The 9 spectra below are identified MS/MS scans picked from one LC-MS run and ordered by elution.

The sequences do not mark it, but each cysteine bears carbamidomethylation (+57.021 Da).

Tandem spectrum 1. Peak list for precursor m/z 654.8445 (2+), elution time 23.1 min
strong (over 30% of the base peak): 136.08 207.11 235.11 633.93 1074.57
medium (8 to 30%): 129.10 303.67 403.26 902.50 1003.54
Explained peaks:
403.26  y3
902.50  y7
1003.54  y8
1074.57  y9
235.11  b2
129.10  y1-H2O
207.11  a2
136.08  imm Y
Shortlist: {"AYATEQIEKQK": 0.90}

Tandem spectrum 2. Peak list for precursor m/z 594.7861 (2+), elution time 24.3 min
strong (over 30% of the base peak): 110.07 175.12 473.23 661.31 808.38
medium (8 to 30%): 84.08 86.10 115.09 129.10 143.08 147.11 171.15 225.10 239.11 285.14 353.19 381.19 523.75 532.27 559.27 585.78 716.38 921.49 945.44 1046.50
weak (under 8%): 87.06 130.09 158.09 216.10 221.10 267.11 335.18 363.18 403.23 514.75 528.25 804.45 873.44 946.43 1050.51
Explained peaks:
175.12  y1
403.23  y3
532.27  y4
661.31  y5
808.38  y6
945.44  y7
473.23  y7^2+
1046.50  y8
523.75  y8^2+
559.27  y9^2+
143.08  b2
381.19  b4
528.25  b5
158.09  y1-NH3
514.75  y8-H2O^2+
363.18  b4-H2O
115.09  a2
353.19  a4
585.78  precursor-H2O^2+
221.10  TH-H2O internal
239.11  TH internal
285.14  HF internal
86.10  imm L/I
110.07  imm H
Shortlist: {"AATHFEEIDR": 0.99}

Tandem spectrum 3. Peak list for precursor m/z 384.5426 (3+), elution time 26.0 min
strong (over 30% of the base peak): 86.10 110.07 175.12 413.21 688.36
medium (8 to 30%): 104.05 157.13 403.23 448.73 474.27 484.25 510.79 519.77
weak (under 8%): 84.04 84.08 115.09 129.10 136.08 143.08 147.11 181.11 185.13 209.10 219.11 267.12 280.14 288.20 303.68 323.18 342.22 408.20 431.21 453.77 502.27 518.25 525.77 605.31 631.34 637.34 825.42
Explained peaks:
175.12  y1
403.23  y3
518.25  y4
631.34  y5
688.36  y6
825.42  y7
413.21  y7^2+
448.73  y8^2+
484.25  y9^2+
519.77  y10^2+
185.13  b2
157.13  a2
115.09  AA-CO internal
143.08  AA internal
181.11  AH-CO internal
209.10  AH internal
280.14  AAH internal
84.04  imm E-H2O
86.10  imm L/I
110.07  imm H
Shortlist: {"IAAAHGLDVER": 0.99}

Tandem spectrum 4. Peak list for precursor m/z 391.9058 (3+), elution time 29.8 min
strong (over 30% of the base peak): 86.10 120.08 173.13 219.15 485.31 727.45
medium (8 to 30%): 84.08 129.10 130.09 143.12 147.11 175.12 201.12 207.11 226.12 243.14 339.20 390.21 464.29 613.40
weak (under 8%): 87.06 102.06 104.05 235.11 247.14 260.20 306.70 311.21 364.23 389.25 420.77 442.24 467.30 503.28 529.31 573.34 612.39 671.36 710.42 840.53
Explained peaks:
147.11  y1
260.20  y2
485.31  y5
613.40  y6
727.45  y7
364.23  y7^2+
840.53  y8
420.77  y8^2+
464.29  y9^2+
247.14  b2
129.10  y1-H2O
130.09  y1-NH3
710.42  y7-NH3
529.31  y10-NH3^2+
219.15  a2
173.13  SI-CO internal
201.12  SI internal
207.11  FS-CO internal
226.12  PGA internal
235.11  FS internal
243.14  NK internal
339.20  PGAL internal
84.08  imm K-NH3
86.10  imm L/I
87.06  imm N
120.08  imm F
Shortlist: {"VFSINKPGALK": 0.99}

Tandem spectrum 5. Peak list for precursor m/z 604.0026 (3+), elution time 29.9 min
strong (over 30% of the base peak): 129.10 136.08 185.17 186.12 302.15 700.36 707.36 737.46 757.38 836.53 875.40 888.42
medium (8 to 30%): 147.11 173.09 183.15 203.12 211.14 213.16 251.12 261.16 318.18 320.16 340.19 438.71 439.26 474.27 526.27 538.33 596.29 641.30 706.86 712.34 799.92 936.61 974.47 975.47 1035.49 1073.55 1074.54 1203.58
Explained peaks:
147.11  y1
261.16  y2
526.27  y4
641.30  y5
712.34  y6
875.40  y7
974.47  y8
1073.55  y9
706.86  y12^2+
213.16  b2
737.46  b7
836.53  b8
129.10  y1-H2O
185.17  a2
340.19  PIE internal
439.26  PIEV internal
538.33  PIEVV internal
136.08  imm Y
975.47  y8 isotope
1074.54  y9 isotope
Shortlist: {"VLGKPIEVVYADHQNK": 0.99}

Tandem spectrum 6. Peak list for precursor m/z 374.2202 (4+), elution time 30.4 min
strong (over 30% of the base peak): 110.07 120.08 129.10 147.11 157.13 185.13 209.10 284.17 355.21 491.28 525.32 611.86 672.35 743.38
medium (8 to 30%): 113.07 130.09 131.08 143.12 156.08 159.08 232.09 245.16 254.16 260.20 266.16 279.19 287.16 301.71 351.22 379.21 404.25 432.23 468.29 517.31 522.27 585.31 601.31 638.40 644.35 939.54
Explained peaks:
147.11  y1
284.17  y2
355.21  y3
468.29  y4
638.40  y6
611.86  y11^2+
185.13  b2
525.32  b5
129.10  y1-H2O
130.09  y1-NH3
266.16  y2-H2O
157.13  a2
351.22  PRP internal
379.21  GLAH internal
585.31  PRPYA internal
110.07  imm H
Shortlist: {"LASPRPYALGLAHK": 0.99}

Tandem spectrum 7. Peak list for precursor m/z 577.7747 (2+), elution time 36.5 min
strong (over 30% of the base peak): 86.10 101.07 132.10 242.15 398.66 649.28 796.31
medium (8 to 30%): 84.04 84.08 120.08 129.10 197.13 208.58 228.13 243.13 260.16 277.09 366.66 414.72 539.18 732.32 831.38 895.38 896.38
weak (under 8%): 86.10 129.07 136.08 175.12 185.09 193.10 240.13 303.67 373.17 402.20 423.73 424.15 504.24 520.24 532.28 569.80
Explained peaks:
132.10  y1
260.16  y2
373.17  b3
520.24  b4
649.28  b5
796.31  b6
398.66  b6^2+
895.38  b7
242.15  y2-H2O
243.13  y2-NH3
240.13  b2-H2O
732.32  b6-CH4SO
831.38  b7-CH4SO
228.13  VQ internal
277.09  EM[+15.9949] internal
424.15  FEM[+15.9949] internal
539.18  DFEM[+15.9949] internal
84.04  imm E-H2O
84.08  imm K-NH3
86.10  imm L/I
101.07  imm Q
120.08  imm F
Shortlist: {"KEDFEM[+15.9949]VQI": 0.99}

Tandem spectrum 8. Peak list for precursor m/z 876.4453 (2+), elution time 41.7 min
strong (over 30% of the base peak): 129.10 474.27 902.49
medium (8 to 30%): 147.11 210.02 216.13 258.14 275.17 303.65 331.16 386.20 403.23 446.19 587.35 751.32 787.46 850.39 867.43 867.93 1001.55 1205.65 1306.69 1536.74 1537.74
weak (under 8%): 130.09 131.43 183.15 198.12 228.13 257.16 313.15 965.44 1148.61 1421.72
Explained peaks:
147.11  y1
275.17  y2
403.23  y3
474.27  y4
587.35  y5
787.46  y7
902.49  y8
1001.55  y9
1148.61  y10
1205.65  y11
1306.69  y12
1421.72  y13
1536.74  y14
216.13  b2
331.16  b3
446.19  b4
751.32  b7
850.39  b8
129.10  y1-H2O
130.09  y1-NH3
257.16  y2-H2O
258.14  y2-NH3
386.20  y3-NH3
198.12  b2-H2O
313.15  b3-H2O
867.43  precursor-H2O^2+
867.93  precursor-NH3^2+
Shortlist: {"SKDDTGFVDSLLAQQK": 0.99}

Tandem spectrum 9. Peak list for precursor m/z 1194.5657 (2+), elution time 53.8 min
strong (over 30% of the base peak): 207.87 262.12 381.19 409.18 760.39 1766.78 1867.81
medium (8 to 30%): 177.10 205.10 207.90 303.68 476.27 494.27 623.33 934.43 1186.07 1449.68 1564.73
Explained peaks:
476.27  y4
760.39  y6
1449.68  y13
205.10  b2
262.12  b3
409.18  b4
623.33  b6
177.10  a2
381.19  a4
1186.07  precursor-NH3^2+
Shortlist: {"GFGFITSDNGGEDLFAHFSEIK": 0.90}

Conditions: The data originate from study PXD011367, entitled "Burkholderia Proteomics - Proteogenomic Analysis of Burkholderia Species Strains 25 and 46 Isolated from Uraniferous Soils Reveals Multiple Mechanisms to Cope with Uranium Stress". The sample under study is from Burkholderia sp. H5.7(2011). Two Burkholderia strains isolated from uranium-contaminated soil were grown in microcosms with or without uranyl nitrate to study how they cope with uranium stress. Cell proteomes from treated and untreated cultures at day 1, the time of maximum uranium depletion, were compared by label-free shotgun proteomics alongside genome sequencing. Cell pellets lysed in SDS buffer with freeze-thaw and bead beating; SDS-PAGE lanes cut into four sections, in-gel trypsin digestion; nanoLC C18 60 min gradient, Q Exactive HF data-dependent MS/MS; three technical replicates. Conditions of this sample: strain: SRS-46; genome: SAMN08567954; material: cells; treatment: untreated (no uranium); dose: 0 µM uranium; time: 1 day; medium: 4 M medium with 0.04% yeast extract. The peptides come from proteins digested with trypsin.